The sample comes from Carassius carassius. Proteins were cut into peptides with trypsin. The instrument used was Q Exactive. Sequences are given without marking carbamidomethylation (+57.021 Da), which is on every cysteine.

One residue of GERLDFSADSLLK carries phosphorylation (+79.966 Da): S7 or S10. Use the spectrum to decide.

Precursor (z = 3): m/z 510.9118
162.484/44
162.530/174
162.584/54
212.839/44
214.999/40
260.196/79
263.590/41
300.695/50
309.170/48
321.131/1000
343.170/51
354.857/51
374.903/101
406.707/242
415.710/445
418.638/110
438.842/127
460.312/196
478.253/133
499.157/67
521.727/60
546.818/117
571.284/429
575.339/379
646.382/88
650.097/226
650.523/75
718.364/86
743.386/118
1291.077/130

The observation of y4+ at 460.312, y5+ at 575.339 and y6+ at 646.382 is consistent with S7 and inconsistent with S10. So it is S7: GERLDFS[Phospho]ADSLLK.

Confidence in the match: 0.99
Peaks accounted for: 260.20 = y2+ | 460.31 = y4+ | 575.34 = y5+ | 646.38 = y6+ | 343.17 = b3+ | 571.28 = b5+ | 718.36 = b6+ | 478.25 = precursor-H3PO4+++